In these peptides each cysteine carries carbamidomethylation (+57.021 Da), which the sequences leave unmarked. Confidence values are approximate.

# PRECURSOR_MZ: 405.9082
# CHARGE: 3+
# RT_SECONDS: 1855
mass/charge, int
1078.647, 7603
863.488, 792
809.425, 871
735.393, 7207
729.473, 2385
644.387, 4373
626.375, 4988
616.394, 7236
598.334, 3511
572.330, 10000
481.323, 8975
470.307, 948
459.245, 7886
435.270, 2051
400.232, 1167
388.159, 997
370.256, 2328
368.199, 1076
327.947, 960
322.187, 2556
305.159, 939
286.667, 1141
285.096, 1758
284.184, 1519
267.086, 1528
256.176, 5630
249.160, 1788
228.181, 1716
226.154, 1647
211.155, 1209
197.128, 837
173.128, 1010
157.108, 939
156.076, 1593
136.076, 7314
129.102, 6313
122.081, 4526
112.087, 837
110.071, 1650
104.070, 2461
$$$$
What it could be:
* RVPKYIFRH (prob. 0.99)
Chemical formula: C58H90N18O11 | From protein: 5-aminolevulinate synthase, non-specific, mitochondrial (ALAS1, P13196) | Location: 350-358 | Order not fixed by the main ion series: R1-V2, F7-R8
Peak assignments: 156.08 is y1; 459.25 is y3; 572.33 is y4; 286.67 is y4 2+; 735.39 is y5; 368.20 is y5 2+; 863.49 is y6; 256.18 is b2; 481.32 is b4; 644.39 is b5; 626.38 is b5-H2O; 228.18 is a2; 616.39 is a5; 400.23 is p-NH3 3+; 197.13 is int. VP; 226.15 is int. PK; 110.07 is immonium H; 112.09 is immonium R-NH3; 136.08 is immonium Y

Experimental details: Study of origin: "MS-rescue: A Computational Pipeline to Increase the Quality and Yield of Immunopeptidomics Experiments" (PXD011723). The sample was obtained from Homo sapiens. Detergent lysis, W6/32 anti-HLA class I immunoprecipitation, acid elution, reversed-phase prefractionation pooled into two fractions (odd/even), nano-UPLC-MS/MS on Orbitrap Fusion Lumos, unspecific cleavage, label-free. The peptides were analyzed without enzymatic digestion. Run on Orbitrap Fusion Lumos.